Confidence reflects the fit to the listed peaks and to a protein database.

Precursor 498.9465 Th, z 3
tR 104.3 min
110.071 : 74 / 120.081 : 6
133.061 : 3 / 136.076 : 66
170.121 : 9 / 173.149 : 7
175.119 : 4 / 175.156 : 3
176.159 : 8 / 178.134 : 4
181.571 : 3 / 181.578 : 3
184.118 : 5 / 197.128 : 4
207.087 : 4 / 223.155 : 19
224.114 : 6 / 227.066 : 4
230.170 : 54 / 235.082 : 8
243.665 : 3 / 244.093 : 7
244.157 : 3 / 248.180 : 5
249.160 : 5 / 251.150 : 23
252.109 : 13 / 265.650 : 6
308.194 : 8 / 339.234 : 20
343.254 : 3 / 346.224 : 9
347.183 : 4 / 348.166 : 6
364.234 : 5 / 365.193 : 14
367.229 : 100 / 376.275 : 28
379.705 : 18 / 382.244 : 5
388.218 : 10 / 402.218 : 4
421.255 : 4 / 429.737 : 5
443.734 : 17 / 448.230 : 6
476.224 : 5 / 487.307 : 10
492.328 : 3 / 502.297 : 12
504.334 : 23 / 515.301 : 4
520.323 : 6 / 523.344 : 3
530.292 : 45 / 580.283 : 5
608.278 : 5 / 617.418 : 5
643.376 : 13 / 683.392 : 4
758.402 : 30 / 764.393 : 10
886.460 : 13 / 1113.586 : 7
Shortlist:
1. [+229.1629]-HYLDQLNHIL - 0.95
Calculated mass: 1493.8194 Da
Matched intensity: 69%
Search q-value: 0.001
Measured neutral mass: 1493.818 Da
Peak identities:
110.071 : 74 <imm. H> / 120.081 : 6 <unassigned>
133.061 : 3 <unassigned> / 136.076 : 66 <imm. Y>
170.121 : 9 <unassigned> / 173.149 : 7 <unassigned>
175.119 : 4 <unassigned> / 175.156 : 3 <unassigned>
176.159 : 8 <unassigned> / 178.134 : 4 <unassigned>
181.571 : 3 <unassigned> / 181.578 : 3 <unassigned>
184.118 : 5 <b1++> / 197.128 : 4 <unassigned>
207.087 : 4 <unassigned> / 223.155 : 19 <HI-CO internal>
224.114 : 6 <NH-CO internal> / 227.066 : 4 <unassigned>
230.170 : 54 <cleaved tag> / 235.082 : 8 <unassigned>
243.665 : 3 <unassigned> / 244.093 : 7 <DQ internal>
244.157 : 3 <unassigned> / 248.180 : 5 <unassigned>
249.160 : 5 <unassigned> / 251.150 : 23 <HI internal>
252.109 : 13 <NH internal> / 265.650 : 6 <b2++>
308.194 : 8 <unassigned> / 339.234 : 20 <a1>
343.254 : 3 <unassigned> / 346.224 : 9 <unassigned>
347.183 : 4 <unassigned> / 348.166 : 6 <unassigned>
364.234 : 5 <y3-H2O> / 365.193 : 14 <LNH internal>
367.229 : 100 <b1> / 376.275 : 28 <unassigned>
379.705 : 18 <b4++> / 382.244 : 5 <y3>
388.218 : 10 <unassigned> / 402.218 : 4 <unassigned>
421.255 : 4 <unassigned> / 429.737 : 5 <unassigned>
443.734 : 17 <b5++> / 448.230 : 6 <unassigned>
476.224 : 5 <unassigned> / 487.307 : 10 <unassigned>
492.328 : 3 <unassigned> / 502.297 : 12 <a2>
504.334 : 23 <unassigned> / 515.301 : 4 <unassigned>
520.323 : 6 <unassigned> / 523.344 : 3 <unassigned>
530.292 : 45 <b2> / 580.283 : 5 <unassigned>
608.278 : 5 <unassigned> / 617.418 : 5 <unassigned>
643.376 : 13 <b3> / 683.392 : 4 <unassigned>
758.402 : 30 <b4> / 764.393 : 10 <unassigned>
886.460 : 13 <b5> / 1113.586 : 7 <b7>

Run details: Organism: Mus musculus. Sample conditions: strain: C57BL/6J background; material: hippocampus; time: postnatal day 20; extract: total proteome (phospho-enrichment flow-through), high-pH reversed-phase fraction; tmt mix: 5 control and 5 Ndr1/2 double knockout hippocampi; fraction: high-pH fraction 4. Proteins were proteolysed with trypsin. Recorded with HCD fragmentation (instrument: Orbitrap Eclipse).